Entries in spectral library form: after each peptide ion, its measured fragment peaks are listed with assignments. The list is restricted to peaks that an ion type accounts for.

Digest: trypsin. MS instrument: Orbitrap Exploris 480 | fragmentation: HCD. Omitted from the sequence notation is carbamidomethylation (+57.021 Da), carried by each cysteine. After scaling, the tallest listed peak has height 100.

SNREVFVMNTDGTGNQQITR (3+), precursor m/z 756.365
[1304.616,14] "y12"
[1293.593,9] "b11"
[1286.609,10] "y12-H2O"
[1190.574,18] "y11"
[1178.566,6] "b10"
[1089.529,40] "y10"
[1077.513,23] "b9"
[1071.514,7] "y10-H2O"
[974.500,53] "y9"
[963.470,52] "b8"
[957.478,7] "y9-NH3"
[935.474,8] "a8"
[917.478,17] "y8"
[832.430,100] "b7"
[816.431,64] "y7"
[804.436,18] "a7"
[759.409,19] "y6"
[733.362,54] "b6"
[709.822,8] "y13-NH3²⁺"
[645.370,16] "y5"
[644.305,7] "y12-NH3²⁺"
[643.806,6] "y12-H2O²⁺"
[589.782,8] "b10²⁺"
[586.293,25] "b5"
[517.310,19] "y4"
[487.225,6] "b4"
[462.162,6] "internal MNTD"
[416.720,6] "b7²⁺"
[389.250,19] "y3"
[276.166,34] "y2"
[247.142,6] "internal VF"
[246.090,13] "internal MN"
[216.098,12] "internal NT"
[175.119,21] "y1"
[120.081,18] "immonium F"
[104.053,30] "immonium M"
Est. probability: 99%